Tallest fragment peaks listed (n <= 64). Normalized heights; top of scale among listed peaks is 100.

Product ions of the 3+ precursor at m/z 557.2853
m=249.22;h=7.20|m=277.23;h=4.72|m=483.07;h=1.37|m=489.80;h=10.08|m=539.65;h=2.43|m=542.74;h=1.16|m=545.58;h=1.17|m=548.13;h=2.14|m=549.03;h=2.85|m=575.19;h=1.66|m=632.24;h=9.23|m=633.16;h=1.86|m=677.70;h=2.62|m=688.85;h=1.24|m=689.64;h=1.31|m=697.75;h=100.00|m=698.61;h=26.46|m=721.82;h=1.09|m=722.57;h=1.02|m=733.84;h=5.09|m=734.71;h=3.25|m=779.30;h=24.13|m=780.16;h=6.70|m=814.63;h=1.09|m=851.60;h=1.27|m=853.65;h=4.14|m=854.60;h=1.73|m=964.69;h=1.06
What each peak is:
249.22: a2
539.65: y9++
632.24: y11++
697.75: y12++
779.30: y13++
Proposed peptide: LYMNAILEAYHGFK
Estimated confidence: very strong, 99%
Chemical formula: C79H116N18O20S
Precursor error: +0.4 ppm
Share of listed intensity explained: 63%
Bond coverage: 4 of 13
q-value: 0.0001
Precursor neutral mass: 1668.834 Da

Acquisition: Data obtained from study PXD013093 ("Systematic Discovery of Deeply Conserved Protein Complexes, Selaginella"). The sample derives from Selaginella moellendorffii. Sample details: run type: fraction series; material: green tissue; extract: native protein extract, size exclusion chromatography; fraction: SEC fraction 20. Digestion was done with trypsin. Source instrument: Orbitrap Fusion Lumos. Fragment masses are of low resolution, good to about 0.5 m/z.